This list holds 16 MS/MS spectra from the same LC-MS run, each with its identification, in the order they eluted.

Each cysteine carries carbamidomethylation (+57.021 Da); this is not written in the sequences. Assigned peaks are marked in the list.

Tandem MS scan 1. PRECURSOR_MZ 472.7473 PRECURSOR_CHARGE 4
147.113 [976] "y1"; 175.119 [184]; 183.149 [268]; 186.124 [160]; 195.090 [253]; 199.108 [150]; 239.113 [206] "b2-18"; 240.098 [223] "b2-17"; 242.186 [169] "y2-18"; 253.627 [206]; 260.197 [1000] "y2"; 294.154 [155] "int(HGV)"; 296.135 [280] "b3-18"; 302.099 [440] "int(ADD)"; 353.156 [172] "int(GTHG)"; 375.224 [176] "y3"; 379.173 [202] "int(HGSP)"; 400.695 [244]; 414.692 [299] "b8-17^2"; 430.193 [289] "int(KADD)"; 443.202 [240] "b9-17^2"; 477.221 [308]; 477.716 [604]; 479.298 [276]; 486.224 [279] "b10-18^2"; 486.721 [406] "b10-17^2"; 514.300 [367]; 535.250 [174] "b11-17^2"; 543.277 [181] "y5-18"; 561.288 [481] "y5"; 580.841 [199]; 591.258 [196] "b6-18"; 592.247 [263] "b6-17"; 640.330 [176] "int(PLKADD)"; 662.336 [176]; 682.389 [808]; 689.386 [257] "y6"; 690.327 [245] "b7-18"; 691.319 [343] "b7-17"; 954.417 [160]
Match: QQGTHGVHGSPLKADDIK
Estimated confidence: good, 90%
Cleavages seen: 5 of 17

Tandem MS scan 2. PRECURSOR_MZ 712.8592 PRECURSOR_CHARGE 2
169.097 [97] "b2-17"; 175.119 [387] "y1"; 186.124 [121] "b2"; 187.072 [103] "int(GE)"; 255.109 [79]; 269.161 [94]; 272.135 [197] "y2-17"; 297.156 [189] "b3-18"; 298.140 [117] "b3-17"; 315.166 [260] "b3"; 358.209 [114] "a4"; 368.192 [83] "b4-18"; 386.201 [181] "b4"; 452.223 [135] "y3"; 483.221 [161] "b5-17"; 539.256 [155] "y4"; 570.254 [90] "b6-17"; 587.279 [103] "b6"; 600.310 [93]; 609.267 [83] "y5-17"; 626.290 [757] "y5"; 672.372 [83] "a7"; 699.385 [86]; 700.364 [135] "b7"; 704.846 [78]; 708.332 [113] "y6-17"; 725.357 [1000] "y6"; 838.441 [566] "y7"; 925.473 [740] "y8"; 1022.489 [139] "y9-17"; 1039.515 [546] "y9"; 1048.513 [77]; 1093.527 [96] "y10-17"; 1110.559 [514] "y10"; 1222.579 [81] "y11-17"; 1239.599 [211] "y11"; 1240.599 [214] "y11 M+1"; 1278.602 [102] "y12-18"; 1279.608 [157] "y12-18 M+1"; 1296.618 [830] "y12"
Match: KGEANSIVSSYNR
Estimated confidence: firm, 99%
Cleavages seen: 11 of 12

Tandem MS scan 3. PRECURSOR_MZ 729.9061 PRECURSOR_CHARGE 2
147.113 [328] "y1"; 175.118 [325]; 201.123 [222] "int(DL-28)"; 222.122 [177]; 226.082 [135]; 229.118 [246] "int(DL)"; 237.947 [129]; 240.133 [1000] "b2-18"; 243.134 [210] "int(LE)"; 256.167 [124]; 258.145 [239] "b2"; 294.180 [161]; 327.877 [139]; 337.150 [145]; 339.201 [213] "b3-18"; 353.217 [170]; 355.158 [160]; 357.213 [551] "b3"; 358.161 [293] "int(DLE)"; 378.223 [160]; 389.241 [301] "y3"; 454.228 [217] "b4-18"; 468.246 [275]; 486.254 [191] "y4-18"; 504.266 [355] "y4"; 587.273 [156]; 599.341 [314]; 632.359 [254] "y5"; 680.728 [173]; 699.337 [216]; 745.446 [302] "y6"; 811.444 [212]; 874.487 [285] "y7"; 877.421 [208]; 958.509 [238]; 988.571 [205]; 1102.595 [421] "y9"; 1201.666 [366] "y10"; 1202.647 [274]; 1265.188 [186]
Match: EKVDLELKDLEK
Estimated confidence: firm, 99%
Cleavages seen: 8 of 11

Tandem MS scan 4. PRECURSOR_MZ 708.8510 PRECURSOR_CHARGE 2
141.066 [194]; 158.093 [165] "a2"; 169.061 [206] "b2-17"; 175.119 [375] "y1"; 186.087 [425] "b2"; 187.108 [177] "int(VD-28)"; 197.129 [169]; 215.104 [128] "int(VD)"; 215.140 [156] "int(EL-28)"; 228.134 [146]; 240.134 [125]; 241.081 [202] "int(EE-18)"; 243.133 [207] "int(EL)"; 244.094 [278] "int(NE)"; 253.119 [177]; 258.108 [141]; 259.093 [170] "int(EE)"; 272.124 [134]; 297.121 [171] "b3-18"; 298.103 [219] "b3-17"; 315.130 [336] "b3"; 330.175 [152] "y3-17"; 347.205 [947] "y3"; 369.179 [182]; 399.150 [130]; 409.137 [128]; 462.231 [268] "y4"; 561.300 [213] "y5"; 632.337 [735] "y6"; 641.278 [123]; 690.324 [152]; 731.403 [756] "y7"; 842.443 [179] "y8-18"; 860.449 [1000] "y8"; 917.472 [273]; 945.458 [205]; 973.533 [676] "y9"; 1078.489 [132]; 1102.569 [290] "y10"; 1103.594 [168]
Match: ANEELEVAVDTAR
Estimated confidence: firm, 99%
Cleavages seen: 10 of 12

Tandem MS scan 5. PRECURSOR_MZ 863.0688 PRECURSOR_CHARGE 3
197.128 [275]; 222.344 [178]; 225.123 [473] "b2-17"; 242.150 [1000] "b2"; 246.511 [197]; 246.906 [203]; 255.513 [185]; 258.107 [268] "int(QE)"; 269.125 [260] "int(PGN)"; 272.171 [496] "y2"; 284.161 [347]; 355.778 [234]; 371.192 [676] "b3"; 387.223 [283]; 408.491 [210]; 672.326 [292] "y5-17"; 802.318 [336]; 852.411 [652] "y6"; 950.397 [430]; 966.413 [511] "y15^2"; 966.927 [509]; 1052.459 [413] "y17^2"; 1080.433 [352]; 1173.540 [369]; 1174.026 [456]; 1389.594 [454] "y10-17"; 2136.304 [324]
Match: LQELTAPGNEQEFYDYTCRPR
Estimated confidence: good, 90%
Cleavages seen: 6 of 20

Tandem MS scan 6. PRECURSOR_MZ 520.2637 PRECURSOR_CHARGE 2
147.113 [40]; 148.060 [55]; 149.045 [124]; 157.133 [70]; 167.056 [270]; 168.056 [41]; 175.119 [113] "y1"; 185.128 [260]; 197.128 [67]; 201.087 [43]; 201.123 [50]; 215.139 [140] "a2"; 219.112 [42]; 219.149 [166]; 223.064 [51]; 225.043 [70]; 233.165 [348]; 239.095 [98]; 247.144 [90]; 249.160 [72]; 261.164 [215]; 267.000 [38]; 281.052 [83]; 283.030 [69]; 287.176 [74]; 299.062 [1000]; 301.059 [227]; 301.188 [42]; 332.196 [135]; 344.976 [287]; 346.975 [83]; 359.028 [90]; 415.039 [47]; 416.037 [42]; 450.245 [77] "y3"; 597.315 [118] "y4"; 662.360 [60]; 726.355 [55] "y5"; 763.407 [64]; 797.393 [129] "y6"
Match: ELAEFFQR
Estimated confidence: good, 90%
Cleavages seen: 5 of 7

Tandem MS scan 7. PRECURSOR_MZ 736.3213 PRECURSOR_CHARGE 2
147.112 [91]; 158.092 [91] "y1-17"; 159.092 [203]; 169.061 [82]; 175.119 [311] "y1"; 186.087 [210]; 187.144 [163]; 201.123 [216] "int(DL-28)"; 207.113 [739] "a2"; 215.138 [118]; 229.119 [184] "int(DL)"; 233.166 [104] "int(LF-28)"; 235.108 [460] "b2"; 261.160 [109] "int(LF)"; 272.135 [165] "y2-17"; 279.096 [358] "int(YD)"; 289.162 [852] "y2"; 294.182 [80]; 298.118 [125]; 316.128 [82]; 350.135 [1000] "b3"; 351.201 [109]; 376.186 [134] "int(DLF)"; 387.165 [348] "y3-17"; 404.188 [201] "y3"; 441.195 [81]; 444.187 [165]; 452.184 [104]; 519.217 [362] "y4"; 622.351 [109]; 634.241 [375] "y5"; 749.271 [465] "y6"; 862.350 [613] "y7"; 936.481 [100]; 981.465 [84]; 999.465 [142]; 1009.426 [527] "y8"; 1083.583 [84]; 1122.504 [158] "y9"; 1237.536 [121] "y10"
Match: AYDLFIDDDDNR
Estimated confidence: firm, 99%
Cleavages seen: 10 of 11

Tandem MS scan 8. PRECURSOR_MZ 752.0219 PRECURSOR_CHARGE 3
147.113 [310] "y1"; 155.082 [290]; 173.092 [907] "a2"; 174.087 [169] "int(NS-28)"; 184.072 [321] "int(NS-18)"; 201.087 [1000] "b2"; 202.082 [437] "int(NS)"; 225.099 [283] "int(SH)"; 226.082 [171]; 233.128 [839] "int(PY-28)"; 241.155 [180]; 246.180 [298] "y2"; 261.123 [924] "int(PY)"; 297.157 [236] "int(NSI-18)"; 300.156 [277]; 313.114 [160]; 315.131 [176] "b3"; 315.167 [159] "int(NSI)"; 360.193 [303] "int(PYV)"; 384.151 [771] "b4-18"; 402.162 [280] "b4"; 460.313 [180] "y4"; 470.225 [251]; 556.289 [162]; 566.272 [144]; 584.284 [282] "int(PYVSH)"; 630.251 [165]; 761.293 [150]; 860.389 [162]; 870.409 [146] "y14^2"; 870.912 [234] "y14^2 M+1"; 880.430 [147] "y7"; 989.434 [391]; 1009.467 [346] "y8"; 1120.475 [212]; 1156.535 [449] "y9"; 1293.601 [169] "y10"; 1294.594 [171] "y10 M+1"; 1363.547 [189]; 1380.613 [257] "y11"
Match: AENSIPYVSHFEEMCTLVK
Estimated confidence: firm, 99%
Cleavages seen: 12 of 18

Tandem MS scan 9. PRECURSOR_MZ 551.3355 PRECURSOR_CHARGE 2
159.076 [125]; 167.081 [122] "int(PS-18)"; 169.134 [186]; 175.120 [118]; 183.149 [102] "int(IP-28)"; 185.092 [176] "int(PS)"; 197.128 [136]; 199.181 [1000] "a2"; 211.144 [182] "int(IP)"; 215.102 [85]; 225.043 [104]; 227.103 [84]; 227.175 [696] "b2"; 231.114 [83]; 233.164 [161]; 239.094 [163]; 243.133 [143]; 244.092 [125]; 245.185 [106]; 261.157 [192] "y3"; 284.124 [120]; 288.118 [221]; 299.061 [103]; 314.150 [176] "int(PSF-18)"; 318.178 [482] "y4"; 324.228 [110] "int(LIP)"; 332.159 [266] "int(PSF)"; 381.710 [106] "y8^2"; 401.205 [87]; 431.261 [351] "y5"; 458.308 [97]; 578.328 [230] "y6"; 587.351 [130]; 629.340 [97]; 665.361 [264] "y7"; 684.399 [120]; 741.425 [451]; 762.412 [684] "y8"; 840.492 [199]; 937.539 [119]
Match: LLIPSFLGGGK
Estimated confidence: firm, 99%
Cleavages seen: 7 of 10
Probably co-isolated: TGEIVDVPVGPELLGR/3 at m/z 550.97, with 159.076 b2, 175.120 y1, 288.118 b3, 401.205 b4, 458.308 y4, 587.351 y5, 684.399 y6, 741.425 y7, 840.492 y8, 937.539 y9

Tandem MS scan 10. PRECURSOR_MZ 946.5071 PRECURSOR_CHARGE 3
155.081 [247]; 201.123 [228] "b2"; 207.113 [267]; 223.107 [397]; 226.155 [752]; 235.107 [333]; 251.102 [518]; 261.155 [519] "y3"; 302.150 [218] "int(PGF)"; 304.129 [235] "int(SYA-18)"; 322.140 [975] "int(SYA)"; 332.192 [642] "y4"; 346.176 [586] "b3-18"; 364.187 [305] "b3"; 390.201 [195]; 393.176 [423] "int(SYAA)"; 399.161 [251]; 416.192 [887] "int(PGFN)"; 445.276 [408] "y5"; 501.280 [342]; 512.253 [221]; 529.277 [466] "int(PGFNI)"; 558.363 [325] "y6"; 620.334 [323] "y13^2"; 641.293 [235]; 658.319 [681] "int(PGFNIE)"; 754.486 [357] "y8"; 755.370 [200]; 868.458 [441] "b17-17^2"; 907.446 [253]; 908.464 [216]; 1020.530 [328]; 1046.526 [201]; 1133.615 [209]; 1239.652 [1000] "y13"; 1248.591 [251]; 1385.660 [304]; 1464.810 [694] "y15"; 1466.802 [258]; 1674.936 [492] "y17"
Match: LSYAAPGFNIEPIPKPGDESPVLLAGGK
Estimated confidence: good, 90%
Cleavages seen: 10 of 27

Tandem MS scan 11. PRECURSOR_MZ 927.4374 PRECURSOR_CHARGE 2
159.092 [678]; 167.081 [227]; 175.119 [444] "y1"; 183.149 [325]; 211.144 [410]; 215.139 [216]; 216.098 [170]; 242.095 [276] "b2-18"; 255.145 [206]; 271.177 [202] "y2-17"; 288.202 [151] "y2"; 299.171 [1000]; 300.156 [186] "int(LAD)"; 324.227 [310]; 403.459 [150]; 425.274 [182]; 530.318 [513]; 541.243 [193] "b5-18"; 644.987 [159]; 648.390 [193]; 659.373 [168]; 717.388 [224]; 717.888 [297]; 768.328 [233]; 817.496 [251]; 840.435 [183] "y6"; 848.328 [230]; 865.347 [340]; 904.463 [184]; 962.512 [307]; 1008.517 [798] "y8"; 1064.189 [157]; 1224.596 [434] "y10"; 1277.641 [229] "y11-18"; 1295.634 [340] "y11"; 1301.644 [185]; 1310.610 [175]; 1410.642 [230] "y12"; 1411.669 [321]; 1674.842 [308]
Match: QMLADASEPAFFEELR
Estimated confidence: good, 90%
Cleavages seen: 7 of 15

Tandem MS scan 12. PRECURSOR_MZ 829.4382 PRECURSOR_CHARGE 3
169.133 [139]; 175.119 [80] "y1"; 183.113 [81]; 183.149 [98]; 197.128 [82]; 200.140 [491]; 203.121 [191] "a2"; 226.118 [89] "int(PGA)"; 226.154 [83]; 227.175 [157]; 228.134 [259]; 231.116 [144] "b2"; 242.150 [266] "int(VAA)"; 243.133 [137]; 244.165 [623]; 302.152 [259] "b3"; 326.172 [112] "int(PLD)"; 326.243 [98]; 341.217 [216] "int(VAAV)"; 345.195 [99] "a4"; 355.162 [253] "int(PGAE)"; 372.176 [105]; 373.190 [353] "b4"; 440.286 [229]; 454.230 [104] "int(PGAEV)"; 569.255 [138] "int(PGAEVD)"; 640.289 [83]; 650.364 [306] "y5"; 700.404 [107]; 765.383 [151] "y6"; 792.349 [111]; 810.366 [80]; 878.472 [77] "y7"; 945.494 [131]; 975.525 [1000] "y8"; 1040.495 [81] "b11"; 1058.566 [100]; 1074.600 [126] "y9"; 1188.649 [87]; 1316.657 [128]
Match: MVAAVPGAEVDASTLVPLDYAQLR
Estimated confidence: good, 90%
Cleavages seen: 10 of 23

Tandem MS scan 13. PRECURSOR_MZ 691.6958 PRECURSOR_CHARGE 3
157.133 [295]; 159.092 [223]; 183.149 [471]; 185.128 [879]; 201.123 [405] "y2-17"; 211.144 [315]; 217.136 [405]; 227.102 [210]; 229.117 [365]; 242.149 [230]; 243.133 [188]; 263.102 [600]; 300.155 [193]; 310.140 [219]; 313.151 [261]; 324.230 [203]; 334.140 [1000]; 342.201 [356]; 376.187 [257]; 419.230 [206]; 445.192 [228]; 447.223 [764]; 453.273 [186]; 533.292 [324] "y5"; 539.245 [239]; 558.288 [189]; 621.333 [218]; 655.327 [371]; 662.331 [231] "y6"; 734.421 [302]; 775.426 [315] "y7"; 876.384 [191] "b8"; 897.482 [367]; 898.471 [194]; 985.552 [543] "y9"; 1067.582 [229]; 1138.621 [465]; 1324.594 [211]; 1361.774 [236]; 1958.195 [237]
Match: FGDPETQTVLPLLESDLAK
Estimated confidence: good, 90%
Cleavages seen: 5 of 18
Probably co-isolated: MIAGLYLGEIFR/2 at m/z 691.88, with 621.333 y5, 734.421 y6, 897.482 y7, 1067.582 y9, 1138.621 y10

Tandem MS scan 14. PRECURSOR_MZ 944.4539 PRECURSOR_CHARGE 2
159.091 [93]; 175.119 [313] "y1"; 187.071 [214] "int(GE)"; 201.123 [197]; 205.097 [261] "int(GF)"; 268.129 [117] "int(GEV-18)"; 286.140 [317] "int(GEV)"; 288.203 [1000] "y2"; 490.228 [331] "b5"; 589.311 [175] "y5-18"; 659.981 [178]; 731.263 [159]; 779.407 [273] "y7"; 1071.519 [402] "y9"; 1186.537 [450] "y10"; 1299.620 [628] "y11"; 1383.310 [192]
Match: VGFGEVLDYEATFGDLR
Estimated confidence: good, 90%
Cleavages seen: 7 of 16

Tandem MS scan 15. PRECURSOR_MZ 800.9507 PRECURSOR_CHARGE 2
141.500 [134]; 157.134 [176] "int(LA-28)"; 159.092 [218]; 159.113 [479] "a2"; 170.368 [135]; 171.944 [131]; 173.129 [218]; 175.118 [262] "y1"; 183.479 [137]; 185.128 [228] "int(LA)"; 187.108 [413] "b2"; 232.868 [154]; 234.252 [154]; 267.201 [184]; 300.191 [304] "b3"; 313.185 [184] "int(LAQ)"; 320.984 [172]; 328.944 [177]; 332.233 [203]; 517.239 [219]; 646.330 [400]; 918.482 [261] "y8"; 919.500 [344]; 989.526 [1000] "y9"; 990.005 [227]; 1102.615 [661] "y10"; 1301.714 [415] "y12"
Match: SVLAQIASIEDLVSR
Estimated confidence: good, 90%
Cleavages seen: 6 of 14

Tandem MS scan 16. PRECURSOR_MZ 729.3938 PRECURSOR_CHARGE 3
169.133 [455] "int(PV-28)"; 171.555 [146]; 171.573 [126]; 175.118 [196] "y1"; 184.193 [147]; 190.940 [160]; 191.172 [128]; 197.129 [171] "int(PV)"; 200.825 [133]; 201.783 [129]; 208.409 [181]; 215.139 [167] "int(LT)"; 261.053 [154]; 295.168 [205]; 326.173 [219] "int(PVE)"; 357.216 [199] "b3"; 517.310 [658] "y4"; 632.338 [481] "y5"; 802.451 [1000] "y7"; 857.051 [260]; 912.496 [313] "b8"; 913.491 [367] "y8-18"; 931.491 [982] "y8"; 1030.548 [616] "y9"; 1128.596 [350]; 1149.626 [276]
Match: DKLDILVDFPVEGLDLTQR
Estimated confidence: good, 90%
Cleavages seen: 8 of 18

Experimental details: Material from Madurella mycetomatis was analysed. Madurella mycetomatis grain formation was studied in a Galleria mellonella larval infection model by transcriptomics. The sample: strain: MM55; material: mycelia; treatment: iron limitation; time: 7 days; medium: iron-deplete yeast nitrogen base with glucose and glutamine, pH 6.5; extract: SDS lysate, FASP tryptic digest. Protease: trypsin. The fragmentation method was HCD, and the measurements were made on Q Exactive.